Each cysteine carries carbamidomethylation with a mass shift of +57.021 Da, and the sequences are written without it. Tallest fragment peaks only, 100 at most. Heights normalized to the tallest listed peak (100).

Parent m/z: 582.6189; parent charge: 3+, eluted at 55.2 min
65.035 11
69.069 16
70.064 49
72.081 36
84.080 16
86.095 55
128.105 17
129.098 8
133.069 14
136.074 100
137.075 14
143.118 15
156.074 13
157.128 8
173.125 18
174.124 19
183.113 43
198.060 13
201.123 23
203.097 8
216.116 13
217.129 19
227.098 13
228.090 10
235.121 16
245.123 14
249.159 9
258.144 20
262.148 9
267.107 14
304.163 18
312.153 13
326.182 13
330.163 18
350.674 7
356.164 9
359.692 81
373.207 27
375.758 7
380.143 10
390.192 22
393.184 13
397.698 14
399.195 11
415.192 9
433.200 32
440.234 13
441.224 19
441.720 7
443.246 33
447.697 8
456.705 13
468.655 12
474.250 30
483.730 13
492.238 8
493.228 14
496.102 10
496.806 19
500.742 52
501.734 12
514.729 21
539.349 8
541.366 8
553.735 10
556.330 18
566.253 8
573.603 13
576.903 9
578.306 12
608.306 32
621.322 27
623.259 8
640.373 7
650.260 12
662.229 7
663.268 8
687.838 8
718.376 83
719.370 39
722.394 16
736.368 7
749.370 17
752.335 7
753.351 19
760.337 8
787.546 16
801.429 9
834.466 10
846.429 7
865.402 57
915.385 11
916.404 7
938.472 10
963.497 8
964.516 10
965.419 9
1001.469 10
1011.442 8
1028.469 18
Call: IEEHGIDAYPFTPEK
Estimated confidence: secure
Other contenders: -
Modifications: none | Elemental formula: C80H116N18O26 | Calculated mass: 1744.8308 Da | Precursor error: +2.3 ppm | Intensity explained: 36% | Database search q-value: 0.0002 | Protein match: protein-disulfide reductase (L484_027762, W9S1Q2) | Measured neutral mass: 1744.835 Da | Order not fixed by the main ion series: I1-E3, H4-G5, I6-A8, P13-K15
Ions assigned: imm P (70.064), imm K-NH3 (84.080), imm L/I (86.095), imm Y (136.074), y2-H2O (258.144), y6++ (359.692), y3 (373.207), b8++ (433.200), y7++ (441.224), y4 (474.250), b9++ (514.729), b5 (566.253), y5 (621.322), y12++ (687.838), y6 (718.376), b8 (865.402), b9 (1028.469)

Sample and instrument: The sample under study is from Morus alba. Conditions of this sample: material: suspension culture cells; extract: total protein, phenol extraction, tryptic digest. Protease: trypsin. Instrument: 6550 iFunnel Q-TOF LC/MS (fragmentation by CID).